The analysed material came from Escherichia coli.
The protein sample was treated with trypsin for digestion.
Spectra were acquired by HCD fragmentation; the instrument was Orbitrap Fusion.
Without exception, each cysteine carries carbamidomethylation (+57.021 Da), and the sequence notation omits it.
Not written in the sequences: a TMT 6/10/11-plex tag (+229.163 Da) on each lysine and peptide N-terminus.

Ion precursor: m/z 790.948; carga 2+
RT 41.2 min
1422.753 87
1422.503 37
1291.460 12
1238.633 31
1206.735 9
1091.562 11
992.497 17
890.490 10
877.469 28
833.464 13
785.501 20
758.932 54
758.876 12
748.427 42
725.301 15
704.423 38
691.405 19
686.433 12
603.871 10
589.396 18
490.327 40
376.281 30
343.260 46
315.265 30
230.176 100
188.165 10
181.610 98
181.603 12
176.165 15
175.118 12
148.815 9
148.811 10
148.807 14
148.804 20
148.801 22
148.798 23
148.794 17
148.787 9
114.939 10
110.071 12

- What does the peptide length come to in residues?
  Length: 10 residues.

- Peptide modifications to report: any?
  No, there is none to report.

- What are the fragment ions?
  376.281: y1, 691.405: y4, 748.427: y5, 877.469: y6, 992.497: y7, 1091.562: y8, 1238.633: y9, 343.260: b1, 490.327: b2, 589.396: b3, 704.423: b4, 833.464: b5, 890.490: b6, 315.265: a1

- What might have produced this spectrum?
  IFVDEGPSMK
Certainty: very strong

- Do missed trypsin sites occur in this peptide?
  No site was missed.

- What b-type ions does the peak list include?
  b1, b2, b3, b4, b5 and b6.

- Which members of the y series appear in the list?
  y1, y4, y5, y6, y7, y8 and y9.